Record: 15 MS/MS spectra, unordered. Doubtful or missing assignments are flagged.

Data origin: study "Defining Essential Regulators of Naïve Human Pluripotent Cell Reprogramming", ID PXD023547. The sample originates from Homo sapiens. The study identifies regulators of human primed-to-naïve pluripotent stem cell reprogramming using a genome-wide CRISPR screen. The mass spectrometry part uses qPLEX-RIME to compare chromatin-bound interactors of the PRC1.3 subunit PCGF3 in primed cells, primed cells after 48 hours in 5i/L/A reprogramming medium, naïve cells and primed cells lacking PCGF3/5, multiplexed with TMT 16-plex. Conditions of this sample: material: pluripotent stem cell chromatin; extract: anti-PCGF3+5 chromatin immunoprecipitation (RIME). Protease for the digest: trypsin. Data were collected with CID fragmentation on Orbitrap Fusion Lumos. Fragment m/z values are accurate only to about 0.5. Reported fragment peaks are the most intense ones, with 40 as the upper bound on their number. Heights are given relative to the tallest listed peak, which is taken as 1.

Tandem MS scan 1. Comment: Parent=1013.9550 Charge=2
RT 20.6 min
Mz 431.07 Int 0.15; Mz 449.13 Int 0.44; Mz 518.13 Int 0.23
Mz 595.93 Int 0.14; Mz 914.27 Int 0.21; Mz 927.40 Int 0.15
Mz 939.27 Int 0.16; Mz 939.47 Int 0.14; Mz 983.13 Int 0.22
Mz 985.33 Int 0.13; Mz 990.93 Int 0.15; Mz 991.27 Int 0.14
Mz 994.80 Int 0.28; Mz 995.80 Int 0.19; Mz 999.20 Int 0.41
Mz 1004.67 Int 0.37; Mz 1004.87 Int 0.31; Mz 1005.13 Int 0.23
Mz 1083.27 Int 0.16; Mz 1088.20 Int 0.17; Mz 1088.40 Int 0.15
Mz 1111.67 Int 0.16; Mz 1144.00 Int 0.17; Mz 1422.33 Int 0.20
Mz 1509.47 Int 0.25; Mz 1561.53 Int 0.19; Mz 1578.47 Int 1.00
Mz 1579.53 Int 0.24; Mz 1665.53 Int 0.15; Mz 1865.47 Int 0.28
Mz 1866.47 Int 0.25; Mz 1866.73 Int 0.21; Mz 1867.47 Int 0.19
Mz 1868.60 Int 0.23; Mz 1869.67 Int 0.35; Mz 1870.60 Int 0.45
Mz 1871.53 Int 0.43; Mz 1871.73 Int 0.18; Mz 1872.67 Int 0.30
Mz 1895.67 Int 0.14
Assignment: [TMTpro]-GS[Dehydrated]SSGGGYSSGSSSYGSGGR (speculative); [TMTpro]-GSS[Dehydrated]SGGGYSSGSSSYGSGGR (speculative); [TMTpro]-GSSS[Dehydrated]GGGYSSGSSSYGSGGR (speculative)
The fragments leave the site open.
Fragment matches (best match): 595.93 is y6 | 914.27 is y10 | 1088.20 is y12 | 1422.33 is y16 | 1509.47 is y17 | 1665.53 is y19 | 431.07 is b2 | 518.13 is b3 | 939.27 is b8 | 1004.67 is prec-H2O^2+

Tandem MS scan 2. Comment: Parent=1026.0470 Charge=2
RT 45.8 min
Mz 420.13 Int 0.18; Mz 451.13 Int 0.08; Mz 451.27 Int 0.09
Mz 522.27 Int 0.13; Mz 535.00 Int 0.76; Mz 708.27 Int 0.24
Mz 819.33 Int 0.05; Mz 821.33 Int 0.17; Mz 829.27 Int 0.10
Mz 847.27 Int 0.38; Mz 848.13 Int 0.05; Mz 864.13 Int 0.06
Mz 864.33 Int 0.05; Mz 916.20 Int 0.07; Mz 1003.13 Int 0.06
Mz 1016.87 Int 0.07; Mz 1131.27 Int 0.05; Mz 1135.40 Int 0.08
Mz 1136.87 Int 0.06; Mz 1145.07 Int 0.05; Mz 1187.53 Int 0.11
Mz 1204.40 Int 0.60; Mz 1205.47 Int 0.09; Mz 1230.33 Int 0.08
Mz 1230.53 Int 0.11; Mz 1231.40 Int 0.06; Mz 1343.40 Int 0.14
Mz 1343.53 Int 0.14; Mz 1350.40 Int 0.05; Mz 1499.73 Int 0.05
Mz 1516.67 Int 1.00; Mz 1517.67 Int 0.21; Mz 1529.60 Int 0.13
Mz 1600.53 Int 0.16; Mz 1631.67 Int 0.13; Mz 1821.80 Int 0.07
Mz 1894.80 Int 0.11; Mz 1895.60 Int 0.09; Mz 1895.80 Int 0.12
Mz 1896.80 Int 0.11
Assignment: [TMTpro]-DDPSQS[Dehydrated]TNVLGEAK[TMTpro] (fair); [TMTpro]-DDPS[Dehydrated]QSTNVLGEAK[TMTpro] (speculative)
The fragments leave the site open.
Fragment matches (best match): 451.27 is y1 | 522.27 is y2 | 708.27 is y4 | 821.33 is y5 | 1135.40 is y8 | 1204.40 is y9 | 1516.67 is y12 | 1631.67 is y13 | 420.13 is b1 | 535.00 is b2 | 847.27 is b5 | 916.20 is b6 | 1131.27 is b8 | 1230.53 is b9 | 1343.40 is b10 | 1529.60 is b12 | 1600.53 is b13 | 1187.53 is y9-NH3 | 1499.73 is y12-NH3 | 829.27 is b5-H2O | 819.33 is a5 | 1016.87 is prec-H2O^2+ | 848.13 is b5 13C | 1205.47 is y9 13C | 1231.40 is b9 13C | 1517.67 is y12 13C

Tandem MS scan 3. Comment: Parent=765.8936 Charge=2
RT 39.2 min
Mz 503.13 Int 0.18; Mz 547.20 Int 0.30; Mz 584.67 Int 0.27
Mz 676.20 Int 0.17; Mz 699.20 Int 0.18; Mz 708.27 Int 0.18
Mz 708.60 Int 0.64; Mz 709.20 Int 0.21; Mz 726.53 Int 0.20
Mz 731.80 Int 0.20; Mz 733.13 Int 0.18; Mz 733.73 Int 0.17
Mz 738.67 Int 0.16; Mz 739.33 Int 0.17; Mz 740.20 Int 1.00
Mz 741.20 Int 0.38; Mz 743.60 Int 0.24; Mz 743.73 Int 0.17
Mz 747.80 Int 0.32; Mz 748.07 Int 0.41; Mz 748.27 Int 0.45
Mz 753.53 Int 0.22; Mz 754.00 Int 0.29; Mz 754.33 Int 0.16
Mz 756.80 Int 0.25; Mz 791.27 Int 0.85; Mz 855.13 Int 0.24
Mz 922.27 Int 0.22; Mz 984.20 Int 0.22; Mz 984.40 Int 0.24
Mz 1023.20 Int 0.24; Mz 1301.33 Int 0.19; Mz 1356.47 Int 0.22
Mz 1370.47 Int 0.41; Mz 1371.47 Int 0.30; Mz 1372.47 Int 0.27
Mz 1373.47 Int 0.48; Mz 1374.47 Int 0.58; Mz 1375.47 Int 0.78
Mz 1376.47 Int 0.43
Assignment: [TMTpro]-K[Glutaryl]EDMTYAVR (good)
Fragment matches: 740.20 is y6 | 855.13 is y7 | 984.40 is y8 | 547.20 is b1 | 676.20 is b2 | 791.27 is b3 | 922.27 is b4 | 1023.20 is b5 | 1356.47 is b8 | 756.80 is prec-H2O^2+ | 741.20 is y6 13C

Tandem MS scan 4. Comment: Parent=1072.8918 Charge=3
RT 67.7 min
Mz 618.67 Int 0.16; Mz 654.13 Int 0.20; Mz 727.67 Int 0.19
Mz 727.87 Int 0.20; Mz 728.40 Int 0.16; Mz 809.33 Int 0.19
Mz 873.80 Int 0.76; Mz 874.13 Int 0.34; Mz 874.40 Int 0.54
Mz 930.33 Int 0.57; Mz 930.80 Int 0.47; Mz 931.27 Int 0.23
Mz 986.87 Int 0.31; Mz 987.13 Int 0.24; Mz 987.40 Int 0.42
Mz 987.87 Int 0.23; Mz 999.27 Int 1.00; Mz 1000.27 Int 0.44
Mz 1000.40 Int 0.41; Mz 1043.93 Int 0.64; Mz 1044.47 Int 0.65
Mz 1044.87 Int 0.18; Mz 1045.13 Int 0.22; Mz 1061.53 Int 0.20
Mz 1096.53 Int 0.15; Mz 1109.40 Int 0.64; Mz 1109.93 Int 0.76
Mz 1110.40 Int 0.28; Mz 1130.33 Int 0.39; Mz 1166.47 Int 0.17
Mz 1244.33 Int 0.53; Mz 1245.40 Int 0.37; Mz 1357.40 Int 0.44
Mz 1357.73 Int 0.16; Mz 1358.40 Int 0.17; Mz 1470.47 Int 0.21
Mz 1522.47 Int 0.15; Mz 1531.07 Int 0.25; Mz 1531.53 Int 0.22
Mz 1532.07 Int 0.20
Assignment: [TMTpro]-K[TMTpro]EQQNAFYEILNMPNLNEEQR (good)
Fragment matches: 999.27 is y8 | 1130.33 is y9 | 1244.33 is y10 | 1357.40 is y11 | 1470.47 is y12 | 618.67 is b5^2+ | 654.13 is b6^2+ | 727.87 is b7^2+ | 809.33 is b8^2+ | 873.80 is b9^2+ | 930.33 is b10^2+ | 987.40 is b11^2+ | 1044.47 is b12^2+ | 1109.93 is b13^2+ | 1000.27 is y8 13C | 1245.40 is y10 13C

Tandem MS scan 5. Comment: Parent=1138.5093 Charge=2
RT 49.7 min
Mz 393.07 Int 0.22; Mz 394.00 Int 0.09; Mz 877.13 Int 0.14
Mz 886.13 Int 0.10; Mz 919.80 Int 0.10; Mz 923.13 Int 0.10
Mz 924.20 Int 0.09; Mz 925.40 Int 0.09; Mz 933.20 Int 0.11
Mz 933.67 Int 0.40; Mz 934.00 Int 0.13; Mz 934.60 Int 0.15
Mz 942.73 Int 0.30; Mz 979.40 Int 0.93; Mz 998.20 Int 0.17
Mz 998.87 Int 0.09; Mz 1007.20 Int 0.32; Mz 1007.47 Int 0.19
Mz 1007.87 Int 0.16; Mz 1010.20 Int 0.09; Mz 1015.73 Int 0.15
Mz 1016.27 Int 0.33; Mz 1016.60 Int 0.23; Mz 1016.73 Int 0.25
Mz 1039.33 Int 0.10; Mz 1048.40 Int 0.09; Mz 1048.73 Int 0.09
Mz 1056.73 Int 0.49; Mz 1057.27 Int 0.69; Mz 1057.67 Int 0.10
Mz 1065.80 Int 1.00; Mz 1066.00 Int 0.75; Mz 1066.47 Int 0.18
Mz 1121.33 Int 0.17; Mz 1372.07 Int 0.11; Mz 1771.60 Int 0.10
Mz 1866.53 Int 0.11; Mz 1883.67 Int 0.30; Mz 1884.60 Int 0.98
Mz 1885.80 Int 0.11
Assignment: [TMTpro]-TDADSESDNSDNNTIFVQ (tentative)
Fragment matches: 393.07 is y3 | 923.13 is b6 | 1010.20 is b7 | 1883.67 is b15

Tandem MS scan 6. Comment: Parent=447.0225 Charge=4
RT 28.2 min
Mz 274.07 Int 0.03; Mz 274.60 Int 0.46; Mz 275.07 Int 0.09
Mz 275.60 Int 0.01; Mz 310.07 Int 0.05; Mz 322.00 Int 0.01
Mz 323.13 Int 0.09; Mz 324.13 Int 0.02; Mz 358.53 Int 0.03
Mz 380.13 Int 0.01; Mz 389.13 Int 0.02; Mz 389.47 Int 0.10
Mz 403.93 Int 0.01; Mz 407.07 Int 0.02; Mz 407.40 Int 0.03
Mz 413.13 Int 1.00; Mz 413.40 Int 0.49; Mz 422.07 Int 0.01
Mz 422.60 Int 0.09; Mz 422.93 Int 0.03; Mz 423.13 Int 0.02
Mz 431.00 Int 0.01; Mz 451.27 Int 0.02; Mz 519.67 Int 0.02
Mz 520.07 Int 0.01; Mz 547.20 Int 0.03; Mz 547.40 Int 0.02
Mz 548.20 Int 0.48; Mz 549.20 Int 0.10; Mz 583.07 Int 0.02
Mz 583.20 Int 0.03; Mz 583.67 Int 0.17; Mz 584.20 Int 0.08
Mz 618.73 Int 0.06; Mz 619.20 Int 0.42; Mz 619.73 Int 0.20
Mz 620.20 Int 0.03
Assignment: [TMTpro]-ADGAK[TMTpro]AN[Deamidated]PK[TMTpro] (speculative)
Fragment matches: 451.27 is y1 | 583.67 is y5^2+ | 389.47 is y5^3+ | 413.13 is y6^3+ | 310.07 is b4^2+ | 274.60 is y2^2+ or b3^2+ | 548.20 is y2 or b3 | 619.73 is b7^2+ or y6^2+

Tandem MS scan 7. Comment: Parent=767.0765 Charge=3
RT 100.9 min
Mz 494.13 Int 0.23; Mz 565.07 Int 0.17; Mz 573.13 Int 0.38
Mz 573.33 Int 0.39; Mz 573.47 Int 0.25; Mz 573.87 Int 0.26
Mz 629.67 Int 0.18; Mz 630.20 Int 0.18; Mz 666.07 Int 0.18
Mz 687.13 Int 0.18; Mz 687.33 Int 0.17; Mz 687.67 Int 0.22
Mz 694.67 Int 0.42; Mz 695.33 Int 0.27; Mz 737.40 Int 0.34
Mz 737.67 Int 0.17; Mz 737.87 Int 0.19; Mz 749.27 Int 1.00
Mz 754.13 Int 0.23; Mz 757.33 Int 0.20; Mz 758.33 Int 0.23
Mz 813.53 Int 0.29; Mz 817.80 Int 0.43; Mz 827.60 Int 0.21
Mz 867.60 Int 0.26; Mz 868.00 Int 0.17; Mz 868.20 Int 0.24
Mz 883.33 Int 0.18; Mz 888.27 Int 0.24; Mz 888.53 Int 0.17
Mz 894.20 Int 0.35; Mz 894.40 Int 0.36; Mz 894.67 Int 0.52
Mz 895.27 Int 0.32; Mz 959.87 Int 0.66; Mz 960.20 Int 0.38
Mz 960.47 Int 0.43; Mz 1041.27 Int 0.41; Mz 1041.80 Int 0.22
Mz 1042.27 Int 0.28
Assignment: [TMTpro]-LDNLQQEIDFLTALYQA (good)
Fragment matches: 494.13 is y4 | 565.07 is y5 | 666.07 is y6 | 888.27 is b5 | 629.67 is b8^2+ | 687.67 is b9^2+ | 817.80 is b11^2+ | 868.20 is b12^2+ | 959.87 is b14^2+ | 1041.80 is b15^2+ | 894.40 is b13-H2O^2+

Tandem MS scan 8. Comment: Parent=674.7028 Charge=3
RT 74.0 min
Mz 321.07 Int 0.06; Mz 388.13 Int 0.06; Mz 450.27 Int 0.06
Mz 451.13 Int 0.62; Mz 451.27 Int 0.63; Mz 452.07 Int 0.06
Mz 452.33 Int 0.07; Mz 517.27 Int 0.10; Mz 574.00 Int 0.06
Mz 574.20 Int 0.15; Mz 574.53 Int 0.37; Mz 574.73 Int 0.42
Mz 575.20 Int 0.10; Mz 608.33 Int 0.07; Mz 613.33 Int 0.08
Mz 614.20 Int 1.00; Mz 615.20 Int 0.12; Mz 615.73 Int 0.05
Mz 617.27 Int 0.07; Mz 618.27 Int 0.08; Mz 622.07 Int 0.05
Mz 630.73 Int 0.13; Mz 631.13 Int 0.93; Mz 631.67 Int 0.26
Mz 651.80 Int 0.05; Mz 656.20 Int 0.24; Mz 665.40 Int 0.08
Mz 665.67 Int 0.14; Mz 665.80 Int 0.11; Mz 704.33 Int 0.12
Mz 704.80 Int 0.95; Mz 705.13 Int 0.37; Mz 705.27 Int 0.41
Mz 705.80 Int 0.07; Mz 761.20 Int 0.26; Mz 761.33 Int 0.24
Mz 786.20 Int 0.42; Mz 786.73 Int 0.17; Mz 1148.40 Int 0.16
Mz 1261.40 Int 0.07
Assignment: [TMTpro]-EK[Glutaryl]DLEDLFYK[TMTpro] (fair)
Fragment matches: 451.27 is y1 | 614.20 is y2 | 761.20 is y3 | 517.27 is b5^2+ | 1148.40 is b6 | 574.73 is b6^2+ | 1261.40 is b7 | 631.13 is b7^2+ | 704.80 is b8^2+ | 786.20 is b9^2+ | 615.20 is y2 13C

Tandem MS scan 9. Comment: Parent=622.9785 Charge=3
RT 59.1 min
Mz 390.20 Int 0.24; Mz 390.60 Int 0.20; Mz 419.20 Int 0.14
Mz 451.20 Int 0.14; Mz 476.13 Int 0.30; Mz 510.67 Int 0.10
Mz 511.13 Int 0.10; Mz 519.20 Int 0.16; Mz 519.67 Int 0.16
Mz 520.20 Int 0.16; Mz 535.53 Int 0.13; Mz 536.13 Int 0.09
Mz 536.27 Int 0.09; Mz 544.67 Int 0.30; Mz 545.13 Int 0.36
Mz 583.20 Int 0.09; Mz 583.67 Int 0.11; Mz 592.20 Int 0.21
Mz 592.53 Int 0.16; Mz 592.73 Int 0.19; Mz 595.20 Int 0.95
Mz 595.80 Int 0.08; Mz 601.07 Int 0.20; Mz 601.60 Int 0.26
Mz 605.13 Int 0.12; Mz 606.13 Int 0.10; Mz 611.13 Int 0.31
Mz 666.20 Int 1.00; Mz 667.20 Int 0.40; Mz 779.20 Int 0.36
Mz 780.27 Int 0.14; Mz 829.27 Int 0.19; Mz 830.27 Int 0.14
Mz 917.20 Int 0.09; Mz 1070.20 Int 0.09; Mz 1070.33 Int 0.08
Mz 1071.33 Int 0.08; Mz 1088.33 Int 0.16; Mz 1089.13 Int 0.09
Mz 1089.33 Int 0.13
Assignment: [TMTpro]-DVFLN[Deamidated]GSYNDYVR (tentative); [TMTpro]-DVFLNGSYN[Deamidated]DYVR (speculative)
The fragments leave the site open.
Fragment matches (best match): 666.20 is y5 | 829.27 is y6 | 1088.33 is y9 | 545.13 is y9^2+ | 519.20 is b2 | 476.13 is b6^2+ | 519.67 is b7^2+ | 1070.33 is y9-H2O | 510.67 is b7-H2O^2+ | 592.20 is b8-H2O^2+ or y10-H2O^2+ | 601.07 is y10^2+ or b8^2+ | 667.20 is y5 13C | 1089.13 is y9 13C

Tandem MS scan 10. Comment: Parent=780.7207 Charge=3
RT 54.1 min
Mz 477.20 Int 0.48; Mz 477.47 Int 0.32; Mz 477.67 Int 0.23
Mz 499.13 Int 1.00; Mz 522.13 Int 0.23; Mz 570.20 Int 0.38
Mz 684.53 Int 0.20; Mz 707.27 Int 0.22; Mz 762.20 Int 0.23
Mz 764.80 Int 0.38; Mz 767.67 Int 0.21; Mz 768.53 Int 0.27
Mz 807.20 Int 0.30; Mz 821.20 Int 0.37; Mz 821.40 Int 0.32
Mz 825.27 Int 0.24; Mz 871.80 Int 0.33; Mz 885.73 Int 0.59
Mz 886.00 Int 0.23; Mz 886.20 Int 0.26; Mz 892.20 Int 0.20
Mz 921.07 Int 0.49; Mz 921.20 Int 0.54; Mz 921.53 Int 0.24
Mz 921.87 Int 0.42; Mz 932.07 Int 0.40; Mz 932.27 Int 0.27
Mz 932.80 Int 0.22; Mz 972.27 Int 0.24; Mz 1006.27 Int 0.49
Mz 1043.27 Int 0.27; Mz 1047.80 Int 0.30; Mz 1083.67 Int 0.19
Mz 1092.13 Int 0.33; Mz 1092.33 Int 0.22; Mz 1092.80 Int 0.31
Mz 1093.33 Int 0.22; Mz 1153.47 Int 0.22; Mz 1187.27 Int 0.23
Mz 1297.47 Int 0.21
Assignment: [TMTpro]-GN[Deamidated]FGGSFAGSFGGAGGHAPGVAR (good)
Fragment matches: 499.13 is y5 | 570.20 is y6 | 707.27 is y7 | 821.20 is y9 | 892.20 is y10 | 1006.27 is y12 | 1153.47 is y13 | 1297.47 is y15 | 684.53 is y16^2+ | 932.80 is y21^2+ | 477.20 is b2 | 825.27 is b6 | 972.27 is b7 | 1043.27 is b8 | 522.13 is b8^2+ | 1187.27 is b10 | 885.73 is b17^2+ | 921.20 is b18^2+ | 1047.80 is b21^2+ | 1083.67 is b22^2+ | 807.20 is b6-H2O

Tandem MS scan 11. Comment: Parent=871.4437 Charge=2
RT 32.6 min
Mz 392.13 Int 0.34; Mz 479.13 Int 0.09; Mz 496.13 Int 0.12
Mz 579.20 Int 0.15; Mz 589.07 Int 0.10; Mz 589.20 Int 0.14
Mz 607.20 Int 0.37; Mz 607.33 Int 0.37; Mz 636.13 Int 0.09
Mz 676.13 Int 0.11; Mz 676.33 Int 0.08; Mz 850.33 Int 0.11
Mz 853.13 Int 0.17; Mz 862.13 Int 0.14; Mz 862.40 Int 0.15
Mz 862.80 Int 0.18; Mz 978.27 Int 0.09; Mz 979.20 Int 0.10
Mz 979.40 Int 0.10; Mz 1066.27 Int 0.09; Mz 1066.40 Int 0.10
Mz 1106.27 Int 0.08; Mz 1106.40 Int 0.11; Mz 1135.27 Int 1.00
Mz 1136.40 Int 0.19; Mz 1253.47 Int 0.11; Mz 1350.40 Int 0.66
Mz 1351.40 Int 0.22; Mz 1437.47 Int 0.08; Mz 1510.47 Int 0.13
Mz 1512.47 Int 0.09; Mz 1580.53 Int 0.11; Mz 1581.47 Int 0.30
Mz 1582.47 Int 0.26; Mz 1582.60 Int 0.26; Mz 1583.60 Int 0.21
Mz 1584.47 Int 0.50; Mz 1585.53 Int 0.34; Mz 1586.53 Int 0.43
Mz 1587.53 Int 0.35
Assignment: [TMTpro]-SSQS[Dehydrated]SSQQFSGIGR (fair); [TMTpro]-SSQSS[Dehydrated]SQQFSGIGR (speculative)
The fragments leave the site open.
Fragment matches (best match): 636.13 is y6 | 979.40 is y9 | 1066.40 is y10 | 1135.27 is y11 | 1350.40 is y13 | 392.13 is b1 | 479.13 is b2 | 607.20 is b3 | 676.13 is b4 | 850.33 is b6 | 978.27 is b7 | 1106.40 is b8 | 1253.47 is b9 | 1510.47 is b12 | 589.20 is b3-H2O | 579.20 is a3 | 862.40 is prec-H2O^2+ | 1136.40 is y11 13C | 1351.40 is y13 13C

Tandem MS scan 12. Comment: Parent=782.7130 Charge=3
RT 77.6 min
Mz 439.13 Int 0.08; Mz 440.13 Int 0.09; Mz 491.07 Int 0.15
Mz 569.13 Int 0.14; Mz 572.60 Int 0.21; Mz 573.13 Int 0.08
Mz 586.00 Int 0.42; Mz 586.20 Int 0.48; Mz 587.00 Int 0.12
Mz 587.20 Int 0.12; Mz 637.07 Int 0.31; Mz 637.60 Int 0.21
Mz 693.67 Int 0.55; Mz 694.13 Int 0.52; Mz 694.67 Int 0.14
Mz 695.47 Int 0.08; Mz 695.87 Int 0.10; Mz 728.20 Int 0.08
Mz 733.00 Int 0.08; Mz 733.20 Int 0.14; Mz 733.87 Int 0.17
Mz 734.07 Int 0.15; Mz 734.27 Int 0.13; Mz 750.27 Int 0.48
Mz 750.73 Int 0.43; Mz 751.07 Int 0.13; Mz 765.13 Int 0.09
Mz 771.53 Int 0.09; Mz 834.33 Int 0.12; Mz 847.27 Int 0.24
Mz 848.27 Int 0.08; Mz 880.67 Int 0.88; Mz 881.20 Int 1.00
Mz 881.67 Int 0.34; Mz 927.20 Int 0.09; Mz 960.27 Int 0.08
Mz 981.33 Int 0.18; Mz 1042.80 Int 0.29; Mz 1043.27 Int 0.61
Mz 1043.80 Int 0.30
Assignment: [TMTpro]-DQQSAFYEILNM[Oxidation]PNLNE (good)
Fragment matches: 586.20 is y5 | 733.20 is y6 | 847.27 is y7 | 960.27 is y8 | 834.33 is b5 | 981.33 is b6 | 637.07 is b8^2+ | 693.67 is b9^2+ | 750.27 is b10^2+ | 881.20 is b12^2+ | 1043.27 is b15^2+ | 569.13 is y5-NH3 | 848.27 is y7 13C

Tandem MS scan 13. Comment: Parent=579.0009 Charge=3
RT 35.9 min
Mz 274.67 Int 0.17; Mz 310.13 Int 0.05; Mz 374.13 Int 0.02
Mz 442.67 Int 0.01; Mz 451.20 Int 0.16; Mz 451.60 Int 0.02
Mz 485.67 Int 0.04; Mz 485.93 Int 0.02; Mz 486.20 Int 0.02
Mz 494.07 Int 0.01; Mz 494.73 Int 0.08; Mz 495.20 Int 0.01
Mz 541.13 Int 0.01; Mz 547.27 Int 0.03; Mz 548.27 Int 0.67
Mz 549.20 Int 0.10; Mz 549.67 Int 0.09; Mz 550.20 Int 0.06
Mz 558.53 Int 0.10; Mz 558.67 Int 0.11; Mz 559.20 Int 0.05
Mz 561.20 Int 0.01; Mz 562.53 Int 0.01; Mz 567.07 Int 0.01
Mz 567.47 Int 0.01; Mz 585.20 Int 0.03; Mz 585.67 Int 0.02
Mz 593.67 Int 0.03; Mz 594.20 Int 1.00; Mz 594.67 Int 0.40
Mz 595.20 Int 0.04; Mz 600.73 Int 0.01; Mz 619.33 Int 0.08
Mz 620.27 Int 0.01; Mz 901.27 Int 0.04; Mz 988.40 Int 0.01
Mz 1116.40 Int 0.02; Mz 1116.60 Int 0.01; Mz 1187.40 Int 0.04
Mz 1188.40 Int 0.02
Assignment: [TMTpro]-GGQEAPTK[Glutaryl]PK[TMTpro] (tentative)
Fragment matches: 451.20 is y1 | 548.27 is y2 | 274.67 is y2^2+ | 494.73 is y5^2+ | 547.27 is b3 | 1187.40 is b8 | 594.20 is b8^2+ | 485.67 is y5-H2O^2+ | 585.20 is b8-H2O^2+ | 549.20 is y2 13C

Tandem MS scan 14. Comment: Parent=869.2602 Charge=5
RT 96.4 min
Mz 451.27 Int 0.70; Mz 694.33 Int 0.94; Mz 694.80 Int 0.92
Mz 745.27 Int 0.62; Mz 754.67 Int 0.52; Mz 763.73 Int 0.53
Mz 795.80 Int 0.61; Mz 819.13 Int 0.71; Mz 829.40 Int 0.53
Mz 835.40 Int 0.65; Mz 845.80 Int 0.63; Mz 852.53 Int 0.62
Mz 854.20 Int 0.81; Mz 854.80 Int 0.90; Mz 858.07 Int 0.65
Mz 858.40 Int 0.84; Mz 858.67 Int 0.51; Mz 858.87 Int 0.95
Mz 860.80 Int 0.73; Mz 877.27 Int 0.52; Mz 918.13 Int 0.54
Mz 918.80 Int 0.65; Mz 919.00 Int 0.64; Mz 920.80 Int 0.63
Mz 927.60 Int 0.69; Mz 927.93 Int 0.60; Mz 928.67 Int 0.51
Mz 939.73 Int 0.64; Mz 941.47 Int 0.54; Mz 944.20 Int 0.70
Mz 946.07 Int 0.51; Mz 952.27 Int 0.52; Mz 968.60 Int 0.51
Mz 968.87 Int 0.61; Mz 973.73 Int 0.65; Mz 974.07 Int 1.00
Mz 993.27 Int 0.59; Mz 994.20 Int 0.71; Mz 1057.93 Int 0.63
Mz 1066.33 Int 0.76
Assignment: [TMTpro]-INEAFIEMATTEDAQAAVDYYTTTPALVFGK[TMTpro]PVR via the M+1 peak (fair)
Fragment matches: 860.80 is y5

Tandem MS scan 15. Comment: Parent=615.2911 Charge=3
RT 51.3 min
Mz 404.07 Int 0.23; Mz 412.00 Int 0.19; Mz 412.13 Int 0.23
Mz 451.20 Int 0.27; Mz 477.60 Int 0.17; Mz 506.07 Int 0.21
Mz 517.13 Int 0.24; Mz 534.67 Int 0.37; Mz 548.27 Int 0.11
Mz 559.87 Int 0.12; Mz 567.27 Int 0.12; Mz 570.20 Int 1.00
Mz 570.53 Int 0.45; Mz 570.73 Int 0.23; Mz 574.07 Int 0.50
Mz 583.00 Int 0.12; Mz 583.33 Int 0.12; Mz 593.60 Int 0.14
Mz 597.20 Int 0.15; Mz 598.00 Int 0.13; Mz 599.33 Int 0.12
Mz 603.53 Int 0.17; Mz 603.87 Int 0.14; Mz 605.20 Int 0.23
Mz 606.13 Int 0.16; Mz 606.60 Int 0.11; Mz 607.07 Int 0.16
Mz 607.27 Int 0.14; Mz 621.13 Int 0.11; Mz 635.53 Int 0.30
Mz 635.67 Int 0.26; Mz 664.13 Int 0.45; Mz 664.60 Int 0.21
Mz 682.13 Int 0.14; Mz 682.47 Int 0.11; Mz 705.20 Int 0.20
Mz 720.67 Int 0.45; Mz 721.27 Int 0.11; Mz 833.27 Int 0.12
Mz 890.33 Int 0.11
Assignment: [TMTpro]-MGQMAMGGAMGINN[Deamidated]R (fair); [TMTpro]-MGQMAMGGAMGIN[Deamidated]NR (speculative)
The fragments leave the site open.
Fragment matches (best match): 404.07 is y3 | 517.13 is y4 | 574.07 is y5 | 705.20 is y6 | 833.27 is y8 | 890.33 is y9 | 621.13 is b3 | 506.07 is b7^2+ | 534.67 is b8^2+ | 570.20 is b9^2+ | 635.67 is b10^2+ | 664.13 is b11^2+ | 720.67 is b12^2+